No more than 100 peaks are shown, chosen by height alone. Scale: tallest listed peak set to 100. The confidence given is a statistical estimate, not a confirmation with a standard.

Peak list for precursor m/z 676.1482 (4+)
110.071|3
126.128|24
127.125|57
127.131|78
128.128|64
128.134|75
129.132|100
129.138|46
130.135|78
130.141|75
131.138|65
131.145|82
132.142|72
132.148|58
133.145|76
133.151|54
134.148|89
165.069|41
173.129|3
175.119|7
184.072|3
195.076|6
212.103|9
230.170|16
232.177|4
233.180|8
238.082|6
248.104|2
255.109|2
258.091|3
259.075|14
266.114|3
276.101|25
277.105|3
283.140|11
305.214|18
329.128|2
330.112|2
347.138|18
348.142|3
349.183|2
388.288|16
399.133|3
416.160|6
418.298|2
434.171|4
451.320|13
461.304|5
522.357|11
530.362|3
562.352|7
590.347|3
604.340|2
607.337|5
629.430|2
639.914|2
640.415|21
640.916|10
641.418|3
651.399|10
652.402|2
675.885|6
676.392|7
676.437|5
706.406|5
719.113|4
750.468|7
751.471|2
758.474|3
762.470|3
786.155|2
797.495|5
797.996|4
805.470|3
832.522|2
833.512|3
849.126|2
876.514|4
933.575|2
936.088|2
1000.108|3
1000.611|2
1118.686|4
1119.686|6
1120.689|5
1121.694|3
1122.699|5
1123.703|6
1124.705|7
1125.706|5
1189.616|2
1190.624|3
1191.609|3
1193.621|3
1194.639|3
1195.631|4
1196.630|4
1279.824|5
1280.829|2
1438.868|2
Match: M[+15.9949]QASIEK[+304.2071]GGSLPK[+304.2071]VEAK[+304.2071]
Certainty: almost certain, 99%
Next best: none
PTMs: oxidation on M1, a TMTpro tag on K7, a TMTpro tag on K13 and a TMTpro tag on K17 | Chemical formula: C100[13C]21H208N24[15N]6O35S | Mass error: -1.1 ppm | Bonds covered: 10 of 16 | Protein match: Nucleophosmin (NPM1, P06748) | Organism: Homo sapiens | Measured neutral mass: 2700.564 Da
Annotated peaks: 126.128 [reporter]; 127.125 [reporter]; 127.131 [reporter]; 128.128 [reporter]; 128.134 [reporter]; 129.132 [reporter]; 129.138 [reporter]; 130.135 [reporter]; 130.141 [reporter]; 131.138 [reporter]; 131.145 [reporter]; 132.142 [reporter]; 132.148 [reporter]; 133.145 [reporter]; 133.151 [reporter]; 134.148 [reporter]; 212.103 [b2-CH4SO]; 248.104 [a2]; 258.091 [b2-H2O]; 259.075 [b2-NH3]; 276.101 [b2]; 277.105 [b2 iso1]; 283.140 [b3-CH4SO]; 305.214 [tag ion]; 329.128 [b3-H2O]; 330.112 [b3-NH3]; 347.138 [b3]; 348.142 [b3 iso1]; 416.160 [b4-H2O]; 434.171 [b4]; 451.320 [y1]; 522.357 [y2]; 629.430 [int PK[+304.2071]V]; 640.415 [y6++]; 640.916 [y6++ iso1]; 641.418 [y6++ iso2]; 651.399 [y3]; 652.402 [y3 iso1]; 676.392 [int EK[+304.2071]GG]; 719.113 [y12+++]; 750.468 [y4]; 751.471 [y4 iso1]; 758.474 [int PK[+304.2071]VE]; 762.470 [int SIEK[+304.2071]]; 797.495 [y10++]; 797.996 [y10++ iso1]; 1279.824 [y6]; 1280.829 [y6 iso1]

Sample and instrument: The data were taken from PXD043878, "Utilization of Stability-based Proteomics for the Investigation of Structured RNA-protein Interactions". The sample under study is from Homo sapiens. The proteins were cleaved with trypsin. The peptide ions were fragmented by HCD; the mass spectrometer was Orbitrap Exploris 480.